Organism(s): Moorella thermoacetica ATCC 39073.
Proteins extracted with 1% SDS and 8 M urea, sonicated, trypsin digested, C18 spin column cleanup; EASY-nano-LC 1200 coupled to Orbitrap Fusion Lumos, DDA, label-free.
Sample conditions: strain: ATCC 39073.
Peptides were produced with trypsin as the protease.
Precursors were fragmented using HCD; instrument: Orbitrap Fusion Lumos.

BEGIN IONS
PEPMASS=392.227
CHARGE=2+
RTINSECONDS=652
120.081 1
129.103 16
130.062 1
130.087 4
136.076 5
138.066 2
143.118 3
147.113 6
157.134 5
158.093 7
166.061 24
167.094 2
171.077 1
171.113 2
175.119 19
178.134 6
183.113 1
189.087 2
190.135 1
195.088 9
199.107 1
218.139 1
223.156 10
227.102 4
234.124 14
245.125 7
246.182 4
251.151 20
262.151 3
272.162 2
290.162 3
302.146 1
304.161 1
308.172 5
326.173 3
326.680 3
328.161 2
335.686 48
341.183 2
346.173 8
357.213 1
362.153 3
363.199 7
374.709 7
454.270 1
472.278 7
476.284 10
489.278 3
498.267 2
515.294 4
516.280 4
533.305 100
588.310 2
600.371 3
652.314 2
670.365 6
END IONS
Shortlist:
1. IHGITSR 99%
Modified residues: none
Calculated monoisotopic mass: 782.4399 Da
Explained intensity: 67%
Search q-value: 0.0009
Stretches of unproven order: none
Annotated peaks:
- 143.12: internal GI-CO
- 158.09: y1-NH3
- 167.09: internal HG-CO
- 171.08: internal TS-H2O
- 171.11: internal GI
- 175.12: y1
- 189.09: internal TS
- 195.09: internal HG
- 223.16: a2
- 245.13: y2-NH3
- 251.15: b2
- 262.15: y2
- 272.16: internal GIT
- 290.16: b3-H2O
- 308.17: b3
- 326.68: y6-H2O++
- 335.69: y6++
- 346.17: y3-NH3
- 363.20: y3
- 476.28: y4
- 515.29: y5-H2O
- 516.28: y5-NH3
- 533.31: y5
- 670.37: y6